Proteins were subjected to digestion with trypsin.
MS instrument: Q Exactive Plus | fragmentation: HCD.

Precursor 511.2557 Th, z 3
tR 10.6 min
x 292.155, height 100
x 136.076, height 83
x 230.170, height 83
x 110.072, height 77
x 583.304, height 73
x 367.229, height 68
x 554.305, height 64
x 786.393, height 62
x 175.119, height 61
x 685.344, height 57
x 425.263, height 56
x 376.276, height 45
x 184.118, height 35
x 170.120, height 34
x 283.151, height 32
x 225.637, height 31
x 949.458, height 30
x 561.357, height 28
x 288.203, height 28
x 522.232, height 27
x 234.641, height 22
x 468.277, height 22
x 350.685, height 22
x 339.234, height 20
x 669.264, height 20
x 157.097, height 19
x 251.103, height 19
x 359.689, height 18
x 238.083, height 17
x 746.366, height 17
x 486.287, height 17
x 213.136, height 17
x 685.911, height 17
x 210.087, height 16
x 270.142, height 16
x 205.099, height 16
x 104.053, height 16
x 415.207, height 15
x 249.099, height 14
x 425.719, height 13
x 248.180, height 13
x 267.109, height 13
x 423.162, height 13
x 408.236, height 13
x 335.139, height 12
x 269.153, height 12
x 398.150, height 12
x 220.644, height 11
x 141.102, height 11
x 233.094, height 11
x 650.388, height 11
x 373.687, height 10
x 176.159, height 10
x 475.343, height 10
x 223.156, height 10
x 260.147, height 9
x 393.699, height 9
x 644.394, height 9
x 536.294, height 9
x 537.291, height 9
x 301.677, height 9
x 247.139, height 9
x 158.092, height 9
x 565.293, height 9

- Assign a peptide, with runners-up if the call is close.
  (+229.16)-HTN(+0.98)YTMEHIR (99%)

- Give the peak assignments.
  175.119 y1, 288.203 y2, 425.263 y3, 213.136 y3++, 554.305 y4, 685.344 y5, 786.393 y6, 393.699 y6++, 949.458 y7, 367.229 b1, 184.118 b1++, 468.277 b2, 234.641 b2++, 583.304 b3, 292.155 b3++, 746.366 b4, 373.687 b4++, 158.092 y1-NH3, 408.236 y3-NH3, 536.294 y4-H2O, 225.637 b2-H2O++, 565.293 b3-H2O, 283.151 b3-H2O++, 415.207 b5-H2O++, 339.234 a1, 205.099 internal-TM-CO, 233.094 internal-TM, 249.099 internal-EH-H2O, 267.109 internal-EH, 398.150 internal-MEH, 104.053 imm M, 110.072 imm H, 136.076 imm Y, 230.170 whole tag

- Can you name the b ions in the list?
  b1, b2, b3 and b4.

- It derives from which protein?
  Alpha-actinin-1 (ACTN1, P05094), residues 706 to 715 (not unique: other genes encoding it, 2).

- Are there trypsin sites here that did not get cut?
  None were missed.

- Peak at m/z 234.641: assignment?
  mz=234.641; ion=b2++; description=the first 2 residues (HT), charge 2+